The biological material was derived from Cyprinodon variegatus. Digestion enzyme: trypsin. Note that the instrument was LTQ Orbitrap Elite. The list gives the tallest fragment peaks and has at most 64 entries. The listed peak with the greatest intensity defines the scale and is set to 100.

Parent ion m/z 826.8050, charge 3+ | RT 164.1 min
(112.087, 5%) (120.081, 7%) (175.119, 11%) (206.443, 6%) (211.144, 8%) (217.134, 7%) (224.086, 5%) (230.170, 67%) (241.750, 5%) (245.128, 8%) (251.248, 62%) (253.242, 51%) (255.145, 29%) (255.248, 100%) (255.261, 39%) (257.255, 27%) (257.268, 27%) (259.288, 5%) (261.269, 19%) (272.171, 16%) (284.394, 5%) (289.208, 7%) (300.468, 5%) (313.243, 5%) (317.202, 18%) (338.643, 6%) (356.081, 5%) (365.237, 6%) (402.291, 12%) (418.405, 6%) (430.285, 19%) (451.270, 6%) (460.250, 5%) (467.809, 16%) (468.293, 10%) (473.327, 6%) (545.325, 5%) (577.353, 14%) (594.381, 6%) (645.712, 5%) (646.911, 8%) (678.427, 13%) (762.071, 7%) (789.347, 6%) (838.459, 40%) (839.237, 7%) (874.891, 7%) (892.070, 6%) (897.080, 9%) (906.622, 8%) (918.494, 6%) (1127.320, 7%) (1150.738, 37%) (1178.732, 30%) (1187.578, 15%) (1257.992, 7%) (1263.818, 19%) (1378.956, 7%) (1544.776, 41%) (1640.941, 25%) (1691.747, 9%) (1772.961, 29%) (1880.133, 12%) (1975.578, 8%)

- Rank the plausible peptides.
  (tmt)-SIFK(tmt)PFIFSDC(cam)PIPVPR
Match confidence: 99%

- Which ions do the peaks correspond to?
  175.119: y1 +R, 272.171: y2 +P, 468.293: y4 +PV, 678.427: y6 +PI, 838.459: y7 +C(cam), 1187.578: y10 +FSD, 1544.776: y13 +PFI, 317.202: b1 +(tmt)-S, 430.285: b2 +I, 577.353: b3 +F, 467.809: b4^2 +K(tmt), 1178.732: b6 +PF, 1640.941: b10, 255.145: y2-NH3, 451.270: y4-NH3, 289.208: a1, 402.291: a2, 1150.738: a6, 112.087: Imm-R-NH3, 120.081: Imm-F, 230.170: tag ion

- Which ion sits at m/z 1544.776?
  The ion at m/z 1544.776 is y13, corresponding to the last 13 residues (PFIFSDCPIPVPR), charge 1+.

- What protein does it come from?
  Secernin-2 (A0A3Q2DVV1), residues 310 to 326.

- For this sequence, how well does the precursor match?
  Calc. m/z 826.8043, error +0.9 ppm.